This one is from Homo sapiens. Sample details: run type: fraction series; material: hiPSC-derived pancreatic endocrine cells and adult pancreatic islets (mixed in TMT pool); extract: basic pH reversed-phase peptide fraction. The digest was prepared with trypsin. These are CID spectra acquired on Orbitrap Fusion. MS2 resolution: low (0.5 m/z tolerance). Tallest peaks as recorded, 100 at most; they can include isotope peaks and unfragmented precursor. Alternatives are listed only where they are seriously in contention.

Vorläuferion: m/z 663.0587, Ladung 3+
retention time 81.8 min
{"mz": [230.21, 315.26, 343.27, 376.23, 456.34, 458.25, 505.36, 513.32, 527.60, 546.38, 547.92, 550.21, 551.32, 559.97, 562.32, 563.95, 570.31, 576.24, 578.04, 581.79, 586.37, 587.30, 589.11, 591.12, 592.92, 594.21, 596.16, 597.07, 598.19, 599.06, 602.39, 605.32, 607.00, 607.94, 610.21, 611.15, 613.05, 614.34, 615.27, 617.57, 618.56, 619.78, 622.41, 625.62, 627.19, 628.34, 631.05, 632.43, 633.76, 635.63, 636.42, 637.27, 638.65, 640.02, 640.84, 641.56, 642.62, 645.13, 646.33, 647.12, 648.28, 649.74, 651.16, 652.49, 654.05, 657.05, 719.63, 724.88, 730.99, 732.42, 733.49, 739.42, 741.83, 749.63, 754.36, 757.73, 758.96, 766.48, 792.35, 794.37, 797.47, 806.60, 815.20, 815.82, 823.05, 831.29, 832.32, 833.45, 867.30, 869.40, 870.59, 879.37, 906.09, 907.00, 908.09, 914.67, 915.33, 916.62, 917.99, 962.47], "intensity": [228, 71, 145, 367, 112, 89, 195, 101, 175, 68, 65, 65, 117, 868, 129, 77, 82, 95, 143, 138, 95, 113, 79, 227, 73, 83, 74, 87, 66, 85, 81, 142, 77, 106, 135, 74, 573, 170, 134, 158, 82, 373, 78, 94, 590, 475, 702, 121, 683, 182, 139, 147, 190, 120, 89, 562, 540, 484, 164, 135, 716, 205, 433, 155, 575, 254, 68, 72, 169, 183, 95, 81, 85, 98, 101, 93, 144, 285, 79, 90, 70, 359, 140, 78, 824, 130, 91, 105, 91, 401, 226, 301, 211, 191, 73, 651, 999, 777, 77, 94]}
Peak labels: 376.23: y1; 505.36: y2; 732.42: y4; 833.45: y5; 962.47: y6; 559.97: y7++; 617.57: y8++; 730.99: y10++; 766.48: y11++; 823.05: y12++; 343.27: b1; 456.34: b2; 641.56: b4; 869.40: b6; 513.32: b7++; 578.04: b8++; 806.60: b12++; 797.47: b12-H2O++; 315.26: a1; 733.49: y4 iso1; 870.59: b6 iso1
Sequence: (+229.16)-ILANLDRETVQEK(+229.16) - very strong, 99%
Modified residues: a TMT 6/10/11-plex tag on the N-terminus and a TMT 6/10/11-plex tag on K13
Mass error: +1.4 ppm
Source protein: Protein SERAC1 (SERAC1, Q96JX3)
Location: 362-374
Observed mass: 1986.154 Da
Residues whose order the peaks leave open: V10-Q11